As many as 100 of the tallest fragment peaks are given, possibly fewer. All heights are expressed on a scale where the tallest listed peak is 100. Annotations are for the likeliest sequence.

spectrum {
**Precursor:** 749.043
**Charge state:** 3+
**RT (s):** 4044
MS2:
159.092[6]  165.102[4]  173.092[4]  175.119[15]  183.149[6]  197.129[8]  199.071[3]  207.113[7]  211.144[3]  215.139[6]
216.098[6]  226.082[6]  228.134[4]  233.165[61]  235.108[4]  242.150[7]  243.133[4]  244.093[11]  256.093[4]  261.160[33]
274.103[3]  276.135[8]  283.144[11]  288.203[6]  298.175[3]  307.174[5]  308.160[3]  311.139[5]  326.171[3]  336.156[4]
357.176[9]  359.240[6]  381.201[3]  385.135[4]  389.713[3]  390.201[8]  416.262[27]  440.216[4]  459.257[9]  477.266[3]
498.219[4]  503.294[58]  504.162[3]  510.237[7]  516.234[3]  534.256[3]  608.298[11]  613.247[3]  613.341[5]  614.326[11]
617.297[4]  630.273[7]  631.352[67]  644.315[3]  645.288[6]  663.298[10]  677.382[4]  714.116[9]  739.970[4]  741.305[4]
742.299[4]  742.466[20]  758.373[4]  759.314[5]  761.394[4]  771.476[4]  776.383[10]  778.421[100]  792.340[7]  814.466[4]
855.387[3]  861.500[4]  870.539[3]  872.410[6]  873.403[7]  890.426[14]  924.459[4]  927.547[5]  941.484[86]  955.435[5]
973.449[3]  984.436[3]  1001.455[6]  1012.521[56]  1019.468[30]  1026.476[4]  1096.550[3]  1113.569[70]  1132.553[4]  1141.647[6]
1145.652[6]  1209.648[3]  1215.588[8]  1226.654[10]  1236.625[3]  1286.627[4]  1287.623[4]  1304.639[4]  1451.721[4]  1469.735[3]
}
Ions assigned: 778.421 is y7; 941.484 is y8; 1113.569 is y10; 631.352 is y6; 233.165 is a2; 503.294 is y5; 1012.521 is y9; 261.160 is b2; 1019.468 is b9; 416.262 is y4; 175.119 is y1; 890.426 is b8; 244.093 is internal-NE; 614.326 is y6-NH3; 283.144 is internal-YF-CO; 663.298 is b6; 776.383 is b7; 1226.654 is y11; 357.176 is internal-ELN; 197.129 is internal-LT-H2O; 276.135 is internal-FQ; 390.201 is b3; 1215.588 is b11-H2O; 242.150 is internal-GAL; 207.113 is internal-AY-CO; 873.403 is b8-NH3; 510.237 is internal-AYFQ; 645.288 is b6-H2O; 1001.455 is b9-H2O; 288.203 is y2; 359.240 is y3; 226.082 is internal-NE-H2O; 215.139 is internal-LT; 216.098 is internal-QS; 872.410 is b8-H2O; 311.139 is internal-YF; 613.341 is y6-H2O; 307.174 is y6-H2O²⁺; 243.133 is internal-LE; 235.108 is internal-AY; 173.092 is internal-TA; 1304.639 is b12; 228.134 is internal-LN; 1287.623 is b12-H2O+i; 758.373 is b7-H2O; 1286.627 is b12-H2O; 924.459 is y8-NH3; 761.394 is y7-NH3; 256.093 is internal-EGS-H2O; 336.156 is internal-TAY; 1451.721 is y13-H2O; 1132.553 is b10; 1469.735 is y13; 1096.550 is y10-NH3; 389.713 is y7²⁺; 274.103 is internal-EGS; 534.256 is b5; 381.201 is y7-NH3²⁺
Best match: FLEGSELNELTAYFQSGALR
Est. probability: 0.99
Theoretical neutral mass: 2244.1063 Da
Matched intensity: 81%
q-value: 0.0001
Organism: Synechocystis sp.
Stretches of unproven order: F1-L2, G4-S5

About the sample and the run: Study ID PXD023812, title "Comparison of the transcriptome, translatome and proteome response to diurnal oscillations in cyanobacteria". Taxon: Synechocystis sp. PCC 6803 substr. GT-I. Sample details: strain: PCC 6803 substrain GT-I; material: cells; medium: BG-11; setting: turbidostat photobioreactor, artificial day-night light regime, 7% CO2. Protease used: trypsin. MS/MS on Q Exactive HF, fragmentation by HCD.